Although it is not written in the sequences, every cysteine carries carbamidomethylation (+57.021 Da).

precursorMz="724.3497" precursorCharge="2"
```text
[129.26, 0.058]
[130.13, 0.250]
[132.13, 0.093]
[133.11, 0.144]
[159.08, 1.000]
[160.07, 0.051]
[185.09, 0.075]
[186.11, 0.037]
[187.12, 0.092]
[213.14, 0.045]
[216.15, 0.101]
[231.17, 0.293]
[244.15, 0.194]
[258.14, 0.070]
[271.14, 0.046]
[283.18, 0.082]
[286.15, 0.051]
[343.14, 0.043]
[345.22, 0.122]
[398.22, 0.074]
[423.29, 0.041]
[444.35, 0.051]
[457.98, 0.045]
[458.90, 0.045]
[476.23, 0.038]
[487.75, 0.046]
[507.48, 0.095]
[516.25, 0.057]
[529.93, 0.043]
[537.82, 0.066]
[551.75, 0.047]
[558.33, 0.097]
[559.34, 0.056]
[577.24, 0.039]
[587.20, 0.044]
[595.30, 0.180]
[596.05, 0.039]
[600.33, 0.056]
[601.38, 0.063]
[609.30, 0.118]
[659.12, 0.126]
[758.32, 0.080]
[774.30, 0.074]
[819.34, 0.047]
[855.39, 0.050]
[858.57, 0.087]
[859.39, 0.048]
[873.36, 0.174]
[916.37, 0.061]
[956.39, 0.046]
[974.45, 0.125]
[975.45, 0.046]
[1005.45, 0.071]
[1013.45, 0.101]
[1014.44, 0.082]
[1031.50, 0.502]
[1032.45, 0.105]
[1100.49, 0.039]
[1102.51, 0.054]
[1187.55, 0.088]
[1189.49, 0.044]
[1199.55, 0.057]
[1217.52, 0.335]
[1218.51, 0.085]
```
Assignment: DPGKTCDVTGWVL (confidence 0.99)
PTMs: only the fixed ones; Elemental formula: C63H98N16O21S; Mass error: +2.4 ppm; Share of listed intensity explained: 50%; Cleavages seen: 7 of 12; Precursor neutral mass: 1446.685 Da
Ion assignments: y1 (132.13); immonium W (159.08); a2 (185.09); y2 (231.17); b4 (398.22); y5-NH3 (558.33); b11++ or y11-H2O++ (609.30); b7 (774.30); b8-H2O (855.39); b8 (873.36); b9-H2O (956.39); b9 (974.45); b9 iso1 (975.45); b10-H2O (1013.45); b10 (1031.50); a11 (1189.49); b11-H2O (1199.55); b11 (1217.52); b11 iso1 (1218.51)

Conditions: The sample derives from Sus scrofa domesticus. Protease: trypsin. Frag. method: HCD. Expect fragment mass errors of up to 0.5 m/z.